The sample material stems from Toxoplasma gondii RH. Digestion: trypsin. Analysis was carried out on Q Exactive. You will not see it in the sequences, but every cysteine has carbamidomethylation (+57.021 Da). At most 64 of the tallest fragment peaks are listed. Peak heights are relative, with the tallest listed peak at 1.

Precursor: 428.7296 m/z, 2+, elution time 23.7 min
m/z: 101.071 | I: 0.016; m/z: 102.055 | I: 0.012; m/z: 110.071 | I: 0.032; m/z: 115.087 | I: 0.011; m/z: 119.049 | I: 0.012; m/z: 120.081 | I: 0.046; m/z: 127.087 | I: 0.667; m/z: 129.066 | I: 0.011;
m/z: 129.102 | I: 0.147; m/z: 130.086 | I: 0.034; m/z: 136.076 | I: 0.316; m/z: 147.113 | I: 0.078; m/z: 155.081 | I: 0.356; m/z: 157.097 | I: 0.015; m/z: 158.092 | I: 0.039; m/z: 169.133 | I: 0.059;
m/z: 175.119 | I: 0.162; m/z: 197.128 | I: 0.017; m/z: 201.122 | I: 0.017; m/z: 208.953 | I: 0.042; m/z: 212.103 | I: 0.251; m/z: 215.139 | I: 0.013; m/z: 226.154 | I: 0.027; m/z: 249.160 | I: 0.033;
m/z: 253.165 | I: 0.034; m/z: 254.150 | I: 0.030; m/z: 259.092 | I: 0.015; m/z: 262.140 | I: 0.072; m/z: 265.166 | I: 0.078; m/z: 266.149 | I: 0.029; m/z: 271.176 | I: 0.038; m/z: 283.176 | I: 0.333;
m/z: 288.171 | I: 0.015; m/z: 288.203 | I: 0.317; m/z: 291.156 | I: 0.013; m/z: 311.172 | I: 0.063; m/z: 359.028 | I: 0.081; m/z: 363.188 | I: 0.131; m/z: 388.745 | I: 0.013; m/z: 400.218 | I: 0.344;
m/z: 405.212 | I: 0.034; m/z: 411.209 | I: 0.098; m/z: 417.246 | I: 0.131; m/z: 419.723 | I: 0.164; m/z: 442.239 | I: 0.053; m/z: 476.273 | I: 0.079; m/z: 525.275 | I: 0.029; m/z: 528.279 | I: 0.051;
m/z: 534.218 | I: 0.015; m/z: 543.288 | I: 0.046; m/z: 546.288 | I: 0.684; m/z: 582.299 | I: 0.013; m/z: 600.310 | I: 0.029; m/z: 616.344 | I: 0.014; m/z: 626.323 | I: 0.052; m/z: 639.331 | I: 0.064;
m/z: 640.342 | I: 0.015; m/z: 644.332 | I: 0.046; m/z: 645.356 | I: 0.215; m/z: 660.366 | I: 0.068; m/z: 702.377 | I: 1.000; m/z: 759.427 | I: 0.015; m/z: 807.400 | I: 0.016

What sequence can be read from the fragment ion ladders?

For the precursor at m/z 428.7296 in charge state 2+, the neutral mass is 855.445 Da.

The y-ion series, read from the C-terminus, with a start of 19.018 (water plus a proton):
y1 175.119: +156.101 = R
y2 288.203: +113.084 = L/I
y3 417.246: +129.043 = E
y4 546.288: +129.042 = E
y5 645.356: +99.068 = V
y6 702.377: +57.021 = G
Whole peptide (MH+) minus the last y ion: 154.07 = perhaps G + P (order unknown)

With a proton (1.007) as the starting point, the b ladder from the N-terminus reads:
b2 155.081: +154.074 = perhaps G + P (order unknown)
b3 212.103: +57.022 = G
b4 311.172: +99.069 = V

From these steps alone: [154.074]GVEELR. L = Leu or Ile.

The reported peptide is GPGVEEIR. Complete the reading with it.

The gap of 154.074 is GP, calculated 154.074.
Total: 855.445 Da calculated, 855.445 Da from the precursor.

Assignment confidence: confident
Assigned peaks: y1 +R (175.119); y2 +I (288.203); y3 +E (417.246); y4 +E (546.288); y5 +V (645.356); y6 +G (702.377); y7 2+ +P (400.218); b2 +GP (155.081); b3 +G (212.103); b4 +V (311.172); y1-NH3 (158.092); y2-NH3 (271.176); y4-H2O (528.279); a2 (127.087); a4 (283.176); precursor-H2O 2+ (419.723); int(GV-CO) (129.102); int(GV) (157.097); int(PGV) (254.150); int(EE) (259.092); imm. E (102.055)